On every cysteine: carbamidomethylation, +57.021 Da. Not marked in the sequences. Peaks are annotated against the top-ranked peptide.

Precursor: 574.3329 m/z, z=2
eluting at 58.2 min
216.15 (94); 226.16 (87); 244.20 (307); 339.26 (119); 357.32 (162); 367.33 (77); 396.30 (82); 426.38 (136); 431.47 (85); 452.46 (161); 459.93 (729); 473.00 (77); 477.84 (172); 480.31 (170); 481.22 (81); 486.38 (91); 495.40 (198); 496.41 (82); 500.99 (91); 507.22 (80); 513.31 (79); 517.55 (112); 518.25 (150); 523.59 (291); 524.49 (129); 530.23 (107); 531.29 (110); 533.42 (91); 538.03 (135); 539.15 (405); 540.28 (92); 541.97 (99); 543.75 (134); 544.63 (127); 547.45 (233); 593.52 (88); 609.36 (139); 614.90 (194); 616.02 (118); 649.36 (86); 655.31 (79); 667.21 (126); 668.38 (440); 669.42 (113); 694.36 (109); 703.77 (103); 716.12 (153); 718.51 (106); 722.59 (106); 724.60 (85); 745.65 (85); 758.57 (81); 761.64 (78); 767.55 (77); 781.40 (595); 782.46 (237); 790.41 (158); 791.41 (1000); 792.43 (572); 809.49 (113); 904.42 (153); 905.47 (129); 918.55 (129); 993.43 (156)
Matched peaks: y2 = 226.16 | y3 = 339.26 | b4 = 367.33 | y4 = 426.38 | y8^2 = 459.93 | b5 = 480.31 | y9^2 = 495.40 | y5 = 539.15 | y5 13C = 540.28 | b6 = 609.36 | y6 = 668.38 | y6 13C = 669.42 | y7 = 781.40 | y7 13C = 782.46 | b8-H2O = 791.41 | b8-H2O 13C = 792.43 | b8 = 809.49 | b9-H2O = 904.42 | y8 = 918.55 | b10 = 993.43
Peptide: TGAHLELSLAK(+8)
Confidence: very high
Next best: none
Calculated monoisotopic mass: 1146.6488 Da; Error: +2.1 ppm; Bond coverage: 9 of 10; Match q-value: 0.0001; Protein: Vigilin (HDLBP, Q00341); Organism: Homo sapiens; Measured neutral mass: 1146.651 Da; Residues the ladder does not order: T1-G2

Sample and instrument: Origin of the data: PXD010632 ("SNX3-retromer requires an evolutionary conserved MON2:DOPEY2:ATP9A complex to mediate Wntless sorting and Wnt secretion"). The biological material was derived from Homo sapiens. Experimental condition: strain: RPE-1; material: cell lysate; extract: GFP nanotrap immunoprecipitation; silac channels: GFP (light), GFP-SNX3 (medium), GFP-SNX12 (heavy). Protein digestion was performed with trypsin. Mass spectrometer: LTQ Orbitrap Velos. Fragmentation method: CID. MS2 resolution: low (0.5 m/z tolerance).